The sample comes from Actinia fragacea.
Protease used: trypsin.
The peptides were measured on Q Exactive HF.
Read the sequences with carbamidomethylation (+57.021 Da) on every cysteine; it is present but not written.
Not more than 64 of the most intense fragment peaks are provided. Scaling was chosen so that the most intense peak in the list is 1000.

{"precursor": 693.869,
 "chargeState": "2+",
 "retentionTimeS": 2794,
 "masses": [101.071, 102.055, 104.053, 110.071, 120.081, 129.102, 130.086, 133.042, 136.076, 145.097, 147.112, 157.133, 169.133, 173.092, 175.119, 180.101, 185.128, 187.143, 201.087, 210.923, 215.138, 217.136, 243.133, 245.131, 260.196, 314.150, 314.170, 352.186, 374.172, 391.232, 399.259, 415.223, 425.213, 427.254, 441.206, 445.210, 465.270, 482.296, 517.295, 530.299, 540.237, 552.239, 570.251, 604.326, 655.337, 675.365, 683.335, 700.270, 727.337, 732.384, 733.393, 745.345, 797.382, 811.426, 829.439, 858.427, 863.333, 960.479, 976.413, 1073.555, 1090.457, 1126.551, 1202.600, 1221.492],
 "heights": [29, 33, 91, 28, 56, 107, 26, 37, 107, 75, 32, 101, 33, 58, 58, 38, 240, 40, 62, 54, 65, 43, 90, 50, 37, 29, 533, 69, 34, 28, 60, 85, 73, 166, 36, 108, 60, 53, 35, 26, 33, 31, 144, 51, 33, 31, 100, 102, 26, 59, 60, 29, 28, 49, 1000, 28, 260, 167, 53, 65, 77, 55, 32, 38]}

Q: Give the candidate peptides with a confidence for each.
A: IAELMPGASGAEIK (99%)

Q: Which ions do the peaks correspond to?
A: 102.06: E immonium, 104.05: M immonium, 129.10: y1-H2O, 130.09: y1-NH3, 147.11: y1, 157.13: a2, 173.09: internal AE-CO, 185.13: b2, 201.09: internal AE, 215.14: internal EL-CO, 217.14: internal LM-CO, 243.13: internal EL, 245.13: internal LM, 260.20: y2, 314.17: b3, 374.17: internal ELM, 399.26: a4, 415.22: y9++, 427.25: b4, 441.21: internal PGASGA, 445.21: internal AELM, 517.30: y5, 604.33: y6, 675.37: y7, 732.38: y8, 811.43: y9-H2O, 829.44: y9, 960.48: y10, 1073.56: y11, 1202.60: y12